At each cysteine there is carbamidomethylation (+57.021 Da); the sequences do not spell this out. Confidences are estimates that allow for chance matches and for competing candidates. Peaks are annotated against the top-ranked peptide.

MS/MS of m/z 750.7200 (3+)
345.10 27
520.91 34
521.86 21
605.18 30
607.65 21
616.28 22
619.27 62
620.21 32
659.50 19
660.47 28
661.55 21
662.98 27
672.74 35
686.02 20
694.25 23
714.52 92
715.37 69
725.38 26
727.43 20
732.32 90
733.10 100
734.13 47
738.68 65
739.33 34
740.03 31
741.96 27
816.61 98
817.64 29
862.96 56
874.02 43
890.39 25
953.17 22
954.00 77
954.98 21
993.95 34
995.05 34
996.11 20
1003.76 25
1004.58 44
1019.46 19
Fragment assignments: 345.10 is y3 +TPK; 619.27 is y5 +NC; 732.32 is y6 +L; 1019.46 is y9 +SSL; 738.68 is y14(2+); 616.28 is b11(2+); 816.61 is b15(2+); 1003.76 is b18(2+) +NCT; 694.25 is b13-H2O(2+); 620.21 is y5 M+1
Peptide candidates: {"RIFVEELGASESSLLNCTPK": "90%"}
Mods: only the fixed ones | Chemical formula: C97H160N26O33S | Calculated monoisotopic mass: 2249.1362 Da | Precursor error: +0.9 ppm | Intensity explained: 30% | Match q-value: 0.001 | Neutral mass: 2249.138 Da

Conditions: Digestion: trypsin. The data were collected using CID fragmentation. Fragment m/z values are accurate only to about 0.5.